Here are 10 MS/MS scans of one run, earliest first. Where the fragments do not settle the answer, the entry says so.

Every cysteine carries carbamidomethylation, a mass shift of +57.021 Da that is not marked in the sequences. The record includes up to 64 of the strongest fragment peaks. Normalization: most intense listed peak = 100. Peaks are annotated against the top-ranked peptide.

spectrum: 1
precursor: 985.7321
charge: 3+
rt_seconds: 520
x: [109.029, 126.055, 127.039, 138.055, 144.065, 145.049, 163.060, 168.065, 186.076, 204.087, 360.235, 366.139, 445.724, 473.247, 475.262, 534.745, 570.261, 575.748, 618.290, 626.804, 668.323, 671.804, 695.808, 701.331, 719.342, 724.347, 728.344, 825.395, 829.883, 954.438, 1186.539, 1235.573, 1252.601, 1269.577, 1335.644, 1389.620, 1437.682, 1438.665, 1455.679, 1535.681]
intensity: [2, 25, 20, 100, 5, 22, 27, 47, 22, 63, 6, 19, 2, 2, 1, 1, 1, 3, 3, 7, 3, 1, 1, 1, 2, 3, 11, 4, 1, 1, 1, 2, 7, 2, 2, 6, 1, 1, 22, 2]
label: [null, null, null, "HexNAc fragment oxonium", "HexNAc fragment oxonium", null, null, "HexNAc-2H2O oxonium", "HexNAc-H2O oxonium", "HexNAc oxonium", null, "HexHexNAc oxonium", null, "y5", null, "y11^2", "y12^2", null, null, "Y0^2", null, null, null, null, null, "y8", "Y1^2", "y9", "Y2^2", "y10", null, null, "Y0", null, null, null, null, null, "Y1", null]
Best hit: IAN[Glycan:HexNAc2Hex8]ETGGHGSGPR
Certainty: 90%
Lower-ranked matches: none in contention

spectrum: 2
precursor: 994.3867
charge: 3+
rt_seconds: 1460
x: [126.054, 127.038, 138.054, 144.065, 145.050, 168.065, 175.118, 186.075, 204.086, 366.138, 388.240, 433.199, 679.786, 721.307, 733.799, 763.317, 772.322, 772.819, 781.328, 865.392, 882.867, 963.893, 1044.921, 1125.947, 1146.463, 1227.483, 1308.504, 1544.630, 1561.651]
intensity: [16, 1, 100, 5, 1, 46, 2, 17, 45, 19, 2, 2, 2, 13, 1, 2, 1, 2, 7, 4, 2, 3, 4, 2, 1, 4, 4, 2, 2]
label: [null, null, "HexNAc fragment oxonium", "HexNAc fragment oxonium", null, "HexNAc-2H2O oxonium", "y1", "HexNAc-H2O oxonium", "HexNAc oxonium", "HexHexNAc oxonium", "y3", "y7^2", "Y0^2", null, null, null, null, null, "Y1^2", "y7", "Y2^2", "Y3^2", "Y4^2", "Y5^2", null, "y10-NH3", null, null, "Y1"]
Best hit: N[Glycan:HexNAc4Hex5]YTDCTSEGRR
Certainty: 90%
Lower-ranked matches: none in contention

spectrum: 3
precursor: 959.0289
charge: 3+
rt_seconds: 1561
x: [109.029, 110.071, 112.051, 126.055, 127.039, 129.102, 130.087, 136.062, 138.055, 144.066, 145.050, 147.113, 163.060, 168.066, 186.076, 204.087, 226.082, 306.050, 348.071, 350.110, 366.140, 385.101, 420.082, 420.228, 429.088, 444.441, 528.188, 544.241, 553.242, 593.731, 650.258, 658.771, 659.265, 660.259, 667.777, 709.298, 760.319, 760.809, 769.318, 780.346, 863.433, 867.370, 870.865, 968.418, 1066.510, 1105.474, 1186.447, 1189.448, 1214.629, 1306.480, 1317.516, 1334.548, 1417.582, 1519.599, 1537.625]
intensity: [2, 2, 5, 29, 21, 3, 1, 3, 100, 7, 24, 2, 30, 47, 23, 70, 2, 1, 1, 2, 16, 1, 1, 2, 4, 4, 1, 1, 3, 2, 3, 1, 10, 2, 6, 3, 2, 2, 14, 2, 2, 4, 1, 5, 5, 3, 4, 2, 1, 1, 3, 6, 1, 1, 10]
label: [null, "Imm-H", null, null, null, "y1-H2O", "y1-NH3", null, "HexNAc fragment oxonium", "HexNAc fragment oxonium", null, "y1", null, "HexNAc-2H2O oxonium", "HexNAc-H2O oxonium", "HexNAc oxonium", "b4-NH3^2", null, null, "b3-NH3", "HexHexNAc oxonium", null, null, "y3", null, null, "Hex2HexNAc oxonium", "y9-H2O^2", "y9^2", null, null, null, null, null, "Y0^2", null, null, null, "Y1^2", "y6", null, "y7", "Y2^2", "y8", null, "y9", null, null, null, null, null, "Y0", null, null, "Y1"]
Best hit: DN[Glycan:HexNAc2Hex7]HTSCAECLK
Certainty: 90%
Lower-ranked matches: none in contention

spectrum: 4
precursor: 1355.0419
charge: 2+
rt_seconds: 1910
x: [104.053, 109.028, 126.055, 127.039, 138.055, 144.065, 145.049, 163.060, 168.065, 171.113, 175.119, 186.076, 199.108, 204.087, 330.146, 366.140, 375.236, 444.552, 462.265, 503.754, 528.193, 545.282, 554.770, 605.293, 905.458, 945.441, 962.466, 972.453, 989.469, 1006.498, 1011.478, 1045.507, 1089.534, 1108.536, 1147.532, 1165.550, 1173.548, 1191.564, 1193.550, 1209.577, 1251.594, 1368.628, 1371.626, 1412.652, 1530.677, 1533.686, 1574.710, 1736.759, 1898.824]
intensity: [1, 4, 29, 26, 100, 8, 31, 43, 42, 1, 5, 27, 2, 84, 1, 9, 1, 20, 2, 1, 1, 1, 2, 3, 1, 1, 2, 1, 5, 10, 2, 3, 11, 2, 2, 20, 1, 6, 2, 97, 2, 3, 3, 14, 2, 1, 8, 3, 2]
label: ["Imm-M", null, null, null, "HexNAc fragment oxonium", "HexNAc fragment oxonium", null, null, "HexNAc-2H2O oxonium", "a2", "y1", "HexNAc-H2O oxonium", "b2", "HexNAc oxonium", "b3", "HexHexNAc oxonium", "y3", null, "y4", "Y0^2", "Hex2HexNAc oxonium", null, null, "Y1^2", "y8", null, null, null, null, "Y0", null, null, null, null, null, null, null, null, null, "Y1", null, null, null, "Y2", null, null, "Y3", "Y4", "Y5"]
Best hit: TPMTN[Glycan:HexNAc2Hex8]SSIR
Certainty: 90%
Lower-ranked matches: none in contention

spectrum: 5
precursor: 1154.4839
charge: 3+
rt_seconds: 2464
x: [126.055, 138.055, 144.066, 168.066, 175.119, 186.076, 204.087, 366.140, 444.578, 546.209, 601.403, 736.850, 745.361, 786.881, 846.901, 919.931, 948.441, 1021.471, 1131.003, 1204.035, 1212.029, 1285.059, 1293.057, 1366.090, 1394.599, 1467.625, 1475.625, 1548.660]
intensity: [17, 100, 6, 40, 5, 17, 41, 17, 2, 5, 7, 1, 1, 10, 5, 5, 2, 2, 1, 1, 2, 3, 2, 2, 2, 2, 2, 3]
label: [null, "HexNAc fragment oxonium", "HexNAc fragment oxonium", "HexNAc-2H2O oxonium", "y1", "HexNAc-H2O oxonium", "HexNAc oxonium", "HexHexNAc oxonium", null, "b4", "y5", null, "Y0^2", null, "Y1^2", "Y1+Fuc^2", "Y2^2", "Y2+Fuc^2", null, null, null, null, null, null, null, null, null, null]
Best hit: NRCDNNDTIIVR with an N-glycan of composition HexNAc5Hex5Fuc1 (+1971.719 Da); the site is not settled
Certainty: 90%
Lower-ranked matches: none in contention

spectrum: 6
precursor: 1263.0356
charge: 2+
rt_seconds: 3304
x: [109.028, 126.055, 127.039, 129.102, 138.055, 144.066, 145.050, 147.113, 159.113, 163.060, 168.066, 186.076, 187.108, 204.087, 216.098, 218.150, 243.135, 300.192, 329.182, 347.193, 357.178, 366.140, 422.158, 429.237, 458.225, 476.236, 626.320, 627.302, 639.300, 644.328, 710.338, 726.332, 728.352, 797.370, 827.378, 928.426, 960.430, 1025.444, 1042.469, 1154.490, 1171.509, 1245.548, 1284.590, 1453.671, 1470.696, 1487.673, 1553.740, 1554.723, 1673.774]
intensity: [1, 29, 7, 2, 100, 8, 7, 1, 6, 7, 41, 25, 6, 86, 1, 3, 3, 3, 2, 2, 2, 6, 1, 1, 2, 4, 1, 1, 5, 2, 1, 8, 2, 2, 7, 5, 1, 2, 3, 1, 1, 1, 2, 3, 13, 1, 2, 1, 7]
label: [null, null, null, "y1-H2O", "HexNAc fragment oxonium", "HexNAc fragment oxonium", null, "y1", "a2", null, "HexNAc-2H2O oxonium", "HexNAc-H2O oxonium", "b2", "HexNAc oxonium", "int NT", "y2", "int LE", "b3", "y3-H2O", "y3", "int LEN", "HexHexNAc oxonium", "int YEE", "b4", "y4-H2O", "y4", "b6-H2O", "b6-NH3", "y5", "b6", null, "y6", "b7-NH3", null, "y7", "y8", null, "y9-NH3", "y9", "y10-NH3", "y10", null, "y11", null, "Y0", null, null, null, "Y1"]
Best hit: SVLEN[Glycan:HexNAc2Hex4]TTSYEEAK
Certainty: 90%
Lower-ranked matches: none in contention

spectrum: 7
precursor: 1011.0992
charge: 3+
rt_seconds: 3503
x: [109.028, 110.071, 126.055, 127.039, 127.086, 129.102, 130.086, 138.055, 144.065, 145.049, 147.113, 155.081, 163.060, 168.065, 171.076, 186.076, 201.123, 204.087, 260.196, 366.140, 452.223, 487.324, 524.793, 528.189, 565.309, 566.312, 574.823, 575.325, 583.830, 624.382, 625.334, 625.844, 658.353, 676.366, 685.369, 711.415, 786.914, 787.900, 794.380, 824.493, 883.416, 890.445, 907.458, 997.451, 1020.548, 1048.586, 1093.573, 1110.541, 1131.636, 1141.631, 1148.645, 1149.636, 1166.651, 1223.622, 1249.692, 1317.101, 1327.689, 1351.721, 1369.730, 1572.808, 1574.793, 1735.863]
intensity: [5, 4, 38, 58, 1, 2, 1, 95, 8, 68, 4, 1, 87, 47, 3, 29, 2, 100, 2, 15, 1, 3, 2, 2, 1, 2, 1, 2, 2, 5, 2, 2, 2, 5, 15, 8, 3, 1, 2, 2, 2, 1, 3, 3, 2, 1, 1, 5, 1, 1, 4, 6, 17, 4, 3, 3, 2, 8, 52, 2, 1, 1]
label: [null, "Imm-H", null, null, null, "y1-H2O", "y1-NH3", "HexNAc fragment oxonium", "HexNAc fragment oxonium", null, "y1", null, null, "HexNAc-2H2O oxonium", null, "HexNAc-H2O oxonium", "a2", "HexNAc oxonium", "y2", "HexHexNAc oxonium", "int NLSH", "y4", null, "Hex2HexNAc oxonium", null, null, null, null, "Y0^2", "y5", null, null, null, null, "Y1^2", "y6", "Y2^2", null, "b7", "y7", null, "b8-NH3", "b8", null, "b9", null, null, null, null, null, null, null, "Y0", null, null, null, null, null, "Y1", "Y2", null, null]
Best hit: EVN[Glycan:HexNAc2Hex9]LSHNILK
Certainty: 90%
Lower-ranked matches: none in contention

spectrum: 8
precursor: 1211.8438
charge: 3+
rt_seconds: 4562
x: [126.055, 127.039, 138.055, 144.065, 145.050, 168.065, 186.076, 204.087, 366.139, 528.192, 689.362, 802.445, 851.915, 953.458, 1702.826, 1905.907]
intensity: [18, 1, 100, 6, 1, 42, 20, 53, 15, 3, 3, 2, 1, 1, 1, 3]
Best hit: not identified

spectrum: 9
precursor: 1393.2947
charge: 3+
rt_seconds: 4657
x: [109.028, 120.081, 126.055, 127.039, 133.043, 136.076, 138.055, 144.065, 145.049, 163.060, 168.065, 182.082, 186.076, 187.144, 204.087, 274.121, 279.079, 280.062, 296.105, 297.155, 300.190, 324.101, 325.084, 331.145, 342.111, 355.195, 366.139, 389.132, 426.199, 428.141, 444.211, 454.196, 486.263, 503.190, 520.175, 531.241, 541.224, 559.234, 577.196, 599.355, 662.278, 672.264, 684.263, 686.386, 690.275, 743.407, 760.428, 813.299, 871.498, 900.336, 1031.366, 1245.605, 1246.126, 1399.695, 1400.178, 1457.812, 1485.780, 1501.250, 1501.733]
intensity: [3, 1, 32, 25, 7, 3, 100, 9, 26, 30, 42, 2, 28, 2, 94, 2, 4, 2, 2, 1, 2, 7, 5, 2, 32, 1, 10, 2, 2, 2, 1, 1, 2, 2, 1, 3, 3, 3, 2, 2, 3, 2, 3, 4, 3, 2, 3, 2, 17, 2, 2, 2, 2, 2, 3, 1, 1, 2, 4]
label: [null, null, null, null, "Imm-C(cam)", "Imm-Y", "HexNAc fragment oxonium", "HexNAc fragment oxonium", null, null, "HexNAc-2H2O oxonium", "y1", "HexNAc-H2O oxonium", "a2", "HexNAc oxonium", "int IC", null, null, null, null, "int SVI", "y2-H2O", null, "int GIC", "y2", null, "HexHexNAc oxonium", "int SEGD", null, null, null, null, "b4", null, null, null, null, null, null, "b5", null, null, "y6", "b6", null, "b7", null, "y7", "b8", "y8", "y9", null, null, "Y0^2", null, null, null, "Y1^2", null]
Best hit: TIDRLSGKPTN[Glycan:HexNAc2Hex6]VSVSVIMSEGDGICY selected as M+1
Certainty: 90%
Lower-ranked matches: none in contention

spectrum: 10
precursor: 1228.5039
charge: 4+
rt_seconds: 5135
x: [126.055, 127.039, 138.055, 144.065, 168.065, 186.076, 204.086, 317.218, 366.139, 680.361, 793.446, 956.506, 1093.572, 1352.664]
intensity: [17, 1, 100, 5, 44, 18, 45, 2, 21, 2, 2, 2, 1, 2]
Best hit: no reliable match

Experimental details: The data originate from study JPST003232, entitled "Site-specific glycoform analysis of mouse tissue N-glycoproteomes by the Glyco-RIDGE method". The sample was sourced from Mus musculus. Experimental condition: material: spleen. Digestion: trypsin. The peptides were measured on LTQ Orbitrap Velos.